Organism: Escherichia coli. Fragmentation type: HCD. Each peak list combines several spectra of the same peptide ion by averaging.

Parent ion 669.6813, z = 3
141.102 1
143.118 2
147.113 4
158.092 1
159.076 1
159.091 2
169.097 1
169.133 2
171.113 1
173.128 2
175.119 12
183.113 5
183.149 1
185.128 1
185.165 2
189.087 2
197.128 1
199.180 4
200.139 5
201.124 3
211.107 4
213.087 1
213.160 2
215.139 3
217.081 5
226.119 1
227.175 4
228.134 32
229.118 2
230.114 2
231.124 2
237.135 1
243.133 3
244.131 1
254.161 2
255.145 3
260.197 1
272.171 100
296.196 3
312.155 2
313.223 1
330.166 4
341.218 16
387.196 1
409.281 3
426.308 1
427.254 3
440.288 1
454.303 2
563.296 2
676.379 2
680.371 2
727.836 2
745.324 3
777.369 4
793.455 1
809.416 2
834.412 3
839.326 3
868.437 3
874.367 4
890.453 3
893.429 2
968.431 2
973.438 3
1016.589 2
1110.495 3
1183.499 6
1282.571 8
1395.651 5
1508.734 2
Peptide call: LNLLVTDKHVEGWDDPR (99%)
Mods: none
Theoretical neutral mass: 2006.0221 Da
Explained intensity: 75%
Protein match: Glutamine--tRNA ligase (glnS, P00962)
Protein positions: 274-290
Taxon: Escherichia coli
Residues the ladder does not order: L1-N2, T6-K8, G12-D14
Peak labels: [(272.17, "y2"), (228.13, "b2"), (341.22, "b3"), (175.12, "y1"), (200.14, "a2"), (217.08, "TD internal"), (183.11, "VT-H2O internal"), (211.11, "b2-NH3"), (777.37, "y13++"), (227.18, "LL internal"), (199.18, "LL-CO internal"), (874.37, "y7"), (868.44, "b15++"), (255.15, "y2-NH3"), (201.12, "VT internal"), (1110.50, "y9"), (745.32, "y6"), (890.45, "y15++"), (973.44, "y8"), (185.17, "LV-CO internal"), (454.30, "b4"), (727.84, "y12++"), (189.09, "TD-CO internal"), (254.16, "y2-H2O"), (159.09, "imm. W"), (229.12, "VE internal"), (173.13, "VT-CO internal"), (213.16, "LV internal"), (1016.59, "b9-H2O"), (158.09, "y1-NH3"), (440.29, "NLLV internal"), (244.13, "DK internal"), (237.14, "HV internal"), (313.22, "a3"), (213.09, "DP internal"), (426.31, "a4"), (387.20, "y3")]